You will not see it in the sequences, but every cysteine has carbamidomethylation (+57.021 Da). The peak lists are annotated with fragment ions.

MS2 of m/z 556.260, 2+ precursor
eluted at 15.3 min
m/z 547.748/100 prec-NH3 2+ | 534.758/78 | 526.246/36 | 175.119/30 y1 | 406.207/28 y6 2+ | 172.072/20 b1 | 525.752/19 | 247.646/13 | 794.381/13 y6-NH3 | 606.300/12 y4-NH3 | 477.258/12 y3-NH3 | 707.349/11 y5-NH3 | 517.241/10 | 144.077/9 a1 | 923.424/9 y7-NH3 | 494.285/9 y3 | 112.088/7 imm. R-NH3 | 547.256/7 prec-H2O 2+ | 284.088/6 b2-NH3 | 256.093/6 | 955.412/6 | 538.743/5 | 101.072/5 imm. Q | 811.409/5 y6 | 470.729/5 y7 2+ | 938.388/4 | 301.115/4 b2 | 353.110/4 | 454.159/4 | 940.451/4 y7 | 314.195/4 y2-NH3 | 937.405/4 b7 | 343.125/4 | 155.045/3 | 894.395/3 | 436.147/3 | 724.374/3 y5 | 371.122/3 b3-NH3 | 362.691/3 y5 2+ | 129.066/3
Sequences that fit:
1. (+43.01)-QESTEYRR, 80%
Measured neutral mass: 1110.505 Da

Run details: organism=Homo sapiens. Sample conditions: material: brain tumor tissue; clinical group: meningioma. Enzyme: trypsin. The measurements used Q Exactive as the mass spectrometer and HCD for fragmentation.